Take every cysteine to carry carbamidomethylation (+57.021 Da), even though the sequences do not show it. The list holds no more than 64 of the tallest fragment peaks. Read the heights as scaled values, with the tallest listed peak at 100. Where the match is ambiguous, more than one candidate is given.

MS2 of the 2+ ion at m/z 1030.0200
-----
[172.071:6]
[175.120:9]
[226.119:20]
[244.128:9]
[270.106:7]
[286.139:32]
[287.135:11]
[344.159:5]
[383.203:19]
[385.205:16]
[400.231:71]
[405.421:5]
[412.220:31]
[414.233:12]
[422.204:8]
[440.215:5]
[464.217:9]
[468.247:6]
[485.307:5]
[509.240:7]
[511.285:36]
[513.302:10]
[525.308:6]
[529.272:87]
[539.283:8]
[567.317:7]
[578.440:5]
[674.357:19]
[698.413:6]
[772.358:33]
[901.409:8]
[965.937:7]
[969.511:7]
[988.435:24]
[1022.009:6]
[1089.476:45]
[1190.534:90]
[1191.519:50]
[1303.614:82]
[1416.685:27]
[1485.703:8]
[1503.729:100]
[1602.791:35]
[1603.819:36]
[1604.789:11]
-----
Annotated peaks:
* 175.120 = y(1) +R
* 400.231 = y(3) +PQ
* 529.272 = y(4) +E
* 772.358 = y(7) +GAD
* 901.409 = y(8) +E
* 988.435 = y(9) +S
* 1089.476 = y(10) +T
* 1190.534 = y(11) +T
* 1303.614 = y(12) +L
* 1416.685 = y(13) +L
* 1503.729 = y(14) +S
* 1602.791 = y(15) +V
* 287.135 = b(2) +(carb)-KD
* 344.159 = b(3) +G
* 383.203 = y(3)-NH3
* 1485.703 = y(14)-H2O
* 270.106 = b(2)-NH3
* 440.215 = b(4)-NH3
* 539.283 = b(5)-NH3
* 226.119 = internal PQ
* 286.139 = internal DGL
* 385.205 = internal DGLV
Putative peptide: (carb)-KDGLVSLLTTSEGADEPQR
Match confidence: 99%
PTMs: carbamylation on the N-terminus | Elemental formula: C85H143N25O34 | Monoisotopic mass: 2058.0229 Da | Precursor error: +1.2 ppm | Intensity explained: 71% | Protein match: Galactokinase (GALK1, P51570) | Position in protein: 69-87 | Species: Homo sapiens | Measured neutral mass: 2058.025 Da | Order not fixed by the main ion series: K1-D2, G13-D15, P17-Q18

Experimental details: Sample organism: Homo sapiens. Experimental condition: material: lung tissue; clinical group: lung squamous cell carcinoma tumor; method: label-free LC-MS/MS, Q Exactive, basic reversed-phase fractionation; fraction: bRPLC fraction 04. Digestion: trypsin. Fragmented by HCD.